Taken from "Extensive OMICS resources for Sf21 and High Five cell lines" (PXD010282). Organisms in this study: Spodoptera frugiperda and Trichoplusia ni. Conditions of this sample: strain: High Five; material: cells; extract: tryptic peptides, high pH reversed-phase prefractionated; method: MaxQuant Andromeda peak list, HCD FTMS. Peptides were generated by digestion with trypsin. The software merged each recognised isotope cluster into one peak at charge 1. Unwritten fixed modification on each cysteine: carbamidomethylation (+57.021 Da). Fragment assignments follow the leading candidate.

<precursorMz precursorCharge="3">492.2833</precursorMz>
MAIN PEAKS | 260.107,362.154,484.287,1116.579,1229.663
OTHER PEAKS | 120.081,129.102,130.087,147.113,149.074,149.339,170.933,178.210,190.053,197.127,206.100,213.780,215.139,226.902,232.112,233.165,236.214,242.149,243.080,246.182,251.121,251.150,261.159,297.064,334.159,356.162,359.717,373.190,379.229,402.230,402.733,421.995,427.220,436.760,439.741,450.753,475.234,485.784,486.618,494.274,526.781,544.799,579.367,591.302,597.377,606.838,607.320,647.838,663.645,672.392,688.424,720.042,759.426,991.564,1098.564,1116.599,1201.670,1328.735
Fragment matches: 120.081 = b2-NH3 2+, 129.102 = y1-H2O, 130.087 = y1-NH3, 147.113 = y1, 246.182 = y2, 251.150 = LH internal, 402.230 = b7 2+, 402.733 = b7 2+ M+1, 427.220 = PSEI internal, 439.741 = y8 2+, 450.753 = b8 2+, 484.287 = b4, 494.274 = b9 2+, 579.367 = b5-H2O, 597.377 = b5, 672.392 = y6, 991.564 = y9, 1098.564 = b10-H2O, 1116.579 = b10, 1201.670 = y11-H2O, 1229.663 = b11, 1328.735 = b12
Top hit: RVIDLHS[Dehydrated]PSEIVK
Match confidence: 40%
Measured neutral mass: 1473.828 Da